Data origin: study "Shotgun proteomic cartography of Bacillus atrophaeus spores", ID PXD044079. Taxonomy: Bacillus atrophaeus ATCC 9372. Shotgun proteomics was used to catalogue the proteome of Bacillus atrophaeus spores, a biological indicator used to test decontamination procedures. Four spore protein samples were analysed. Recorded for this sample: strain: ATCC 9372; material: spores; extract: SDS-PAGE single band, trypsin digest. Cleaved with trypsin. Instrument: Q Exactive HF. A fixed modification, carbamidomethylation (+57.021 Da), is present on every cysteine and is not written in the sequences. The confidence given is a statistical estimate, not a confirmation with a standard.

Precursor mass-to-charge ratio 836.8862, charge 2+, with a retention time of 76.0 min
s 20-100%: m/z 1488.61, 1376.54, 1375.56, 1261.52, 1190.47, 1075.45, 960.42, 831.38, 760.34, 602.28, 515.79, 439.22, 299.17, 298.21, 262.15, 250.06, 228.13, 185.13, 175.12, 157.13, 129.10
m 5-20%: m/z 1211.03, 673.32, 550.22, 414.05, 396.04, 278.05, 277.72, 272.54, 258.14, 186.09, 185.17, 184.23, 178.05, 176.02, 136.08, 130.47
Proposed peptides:
* AILNADDEASAYYEK - secure, 99%
Calculated monoisotopic mass: 1671.7628 Da
Matched intensity: 68%
Backbone bonds with an ion: 11 of 14
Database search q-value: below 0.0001
Protein: UDP-N-acetylmuramoyl-L-alanyl-D-glutamate--2,6-diaminopimelate ligase (murE, A0ABN3Z842)
Species: Bacillus atrophaeus
Neutral mass: 1671.758 Da
Ion assignments: 157.13 [a2]; 1190.47 [y10]; 185.13 [b2]; 1261.52 [y11]; 439.22 [y3]; 1375.56 [y12]; 831.38 [y7]; 1075.45 [y9]; 228.13 [int. LN]; 760.34 [y6]; 602.28 [y4]; 129.10 [y1-H2O]; 298.21 [b3]; 960.42 [y8]; 299.17 [int. LNA]; 673.32 [y5]; 258.14 [y2-H2O]; 186.09 [int. NA]; 136.08 [Y immonium]